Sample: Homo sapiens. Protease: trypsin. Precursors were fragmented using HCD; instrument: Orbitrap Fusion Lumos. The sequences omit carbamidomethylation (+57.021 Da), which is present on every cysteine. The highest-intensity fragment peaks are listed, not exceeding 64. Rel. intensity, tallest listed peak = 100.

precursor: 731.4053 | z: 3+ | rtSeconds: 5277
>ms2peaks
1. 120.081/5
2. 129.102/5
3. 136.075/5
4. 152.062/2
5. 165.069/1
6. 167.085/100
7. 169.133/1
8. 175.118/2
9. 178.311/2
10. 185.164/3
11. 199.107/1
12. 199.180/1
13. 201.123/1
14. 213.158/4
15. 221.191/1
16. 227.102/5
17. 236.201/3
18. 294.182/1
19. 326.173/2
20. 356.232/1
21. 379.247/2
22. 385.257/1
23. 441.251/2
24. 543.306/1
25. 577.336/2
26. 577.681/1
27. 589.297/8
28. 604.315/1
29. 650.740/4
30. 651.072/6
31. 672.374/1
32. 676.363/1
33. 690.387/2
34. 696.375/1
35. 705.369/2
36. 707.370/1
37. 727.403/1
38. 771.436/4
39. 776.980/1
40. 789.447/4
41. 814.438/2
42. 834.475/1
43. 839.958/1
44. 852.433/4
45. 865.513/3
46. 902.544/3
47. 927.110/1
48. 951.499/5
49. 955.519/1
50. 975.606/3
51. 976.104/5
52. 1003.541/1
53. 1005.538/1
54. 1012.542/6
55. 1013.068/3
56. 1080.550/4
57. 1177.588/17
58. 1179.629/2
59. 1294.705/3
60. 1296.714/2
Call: IVLFGTSALIPEVFTYFFK, very high
PTMs: none; Calculated monoisotopic mass: 2191.1969 Da; Explained intensity: 31%; Backbone bonds with an ion: 11 of 18; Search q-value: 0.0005; Source protein: Sideroflexin-4 (SFXN4, Q6P4A7); Position in protein: 254-272; Protein's organism: Homo sapiens; Order taken from the database: I1-V2, L3-A8, F18-K19
Fragment ions: y2 294.182; y3 441.251; y4 604.315; y5 705.369; y6 852.433; y7 951.499; y8 1080.550; y9 1177.588; y9++ 589.297; b2 213.158; b8 789.447; b9 902.544; y1-H2O 129.102; b8-H2O 771.436; a2 185.164; PEV internal 326.173; Imm-F 120.081; Imm-Y 136.075